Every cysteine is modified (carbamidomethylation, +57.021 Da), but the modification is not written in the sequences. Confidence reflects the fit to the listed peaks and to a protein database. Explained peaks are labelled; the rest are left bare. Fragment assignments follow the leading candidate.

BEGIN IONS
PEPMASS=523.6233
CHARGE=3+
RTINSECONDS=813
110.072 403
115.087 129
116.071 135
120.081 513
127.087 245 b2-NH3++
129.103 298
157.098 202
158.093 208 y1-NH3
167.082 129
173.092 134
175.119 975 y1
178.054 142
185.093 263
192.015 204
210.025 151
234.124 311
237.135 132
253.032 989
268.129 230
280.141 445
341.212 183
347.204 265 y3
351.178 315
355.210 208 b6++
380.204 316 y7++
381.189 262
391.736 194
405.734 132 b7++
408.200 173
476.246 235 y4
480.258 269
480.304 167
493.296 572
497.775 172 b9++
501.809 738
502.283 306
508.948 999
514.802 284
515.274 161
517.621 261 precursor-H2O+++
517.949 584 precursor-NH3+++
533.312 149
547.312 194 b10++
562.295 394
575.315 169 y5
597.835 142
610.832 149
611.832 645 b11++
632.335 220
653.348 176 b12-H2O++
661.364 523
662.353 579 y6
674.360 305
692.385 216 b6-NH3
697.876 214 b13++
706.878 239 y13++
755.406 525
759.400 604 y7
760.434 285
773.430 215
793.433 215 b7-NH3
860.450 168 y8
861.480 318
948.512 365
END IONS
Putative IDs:
#1 RLRPGETPSVETAR - very strong
Elemental formula: C65H113N23O22
Error: +3.2 ppm
Matched intensity: 35%
Backbone bonds with an ion: 8 of 13
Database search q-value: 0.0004
Protein: DNA-directed RNA polymerase subunit beta (rpoB, A0A0S4KTQ2)
Organism: Candidatus Nitrospira
Neutral mass: 1567.848 Da

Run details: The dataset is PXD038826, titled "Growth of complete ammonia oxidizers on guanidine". This one is from Candidatus Nitrospira inopinata. Proteomics of the comammox bacterium Nitrospira inopinata grown on guanidine or ammonium as sole substrate. The design compares protein expression between the two substrate treatments, with replicate cultures. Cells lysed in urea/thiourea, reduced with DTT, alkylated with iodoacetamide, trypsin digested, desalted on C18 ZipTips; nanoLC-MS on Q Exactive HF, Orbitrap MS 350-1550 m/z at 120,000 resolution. Cleavage enzyme: trypsin. MS instrument: Q Exactive HF | fragmentation: HCD.